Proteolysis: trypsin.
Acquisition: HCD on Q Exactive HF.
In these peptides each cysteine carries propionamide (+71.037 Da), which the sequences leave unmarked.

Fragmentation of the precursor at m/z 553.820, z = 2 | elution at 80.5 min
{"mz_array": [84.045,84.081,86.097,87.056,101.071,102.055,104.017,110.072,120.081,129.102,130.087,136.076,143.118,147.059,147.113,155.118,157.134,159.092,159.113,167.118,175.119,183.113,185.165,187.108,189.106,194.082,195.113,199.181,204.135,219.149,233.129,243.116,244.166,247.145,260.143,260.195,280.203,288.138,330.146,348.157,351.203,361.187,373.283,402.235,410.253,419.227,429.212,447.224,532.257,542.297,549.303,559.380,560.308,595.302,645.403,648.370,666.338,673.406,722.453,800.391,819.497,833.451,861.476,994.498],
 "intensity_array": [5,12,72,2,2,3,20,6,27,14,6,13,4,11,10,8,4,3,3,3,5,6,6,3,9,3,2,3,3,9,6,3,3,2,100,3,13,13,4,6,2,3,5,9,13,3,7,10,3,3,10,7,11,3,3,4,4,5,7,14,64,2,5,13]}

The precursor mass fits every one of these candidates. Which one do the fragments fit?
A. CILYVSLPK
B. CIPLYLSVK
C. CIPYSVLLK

Answer: C (CIPYSVLLK).

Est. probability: 99%
Peaks accounted for:
imm K-NH3 84.081
imm L/I 86.097
y1-H2O 129.102
y1-NH3 130.087
imm Y 136.076
a1 147.059
y1 147.113
int SV-CO 159.113
int SV 187.108
a2 260.143
y2 260.195
b2 288.138
int PYS-H2O 330.146
int PYS 348.157
y3 373.283
y7 2+ 410.253
int PYSV 447.224
y5 559.380
int PYSVL 560.308
y6 722.453
y7 819.497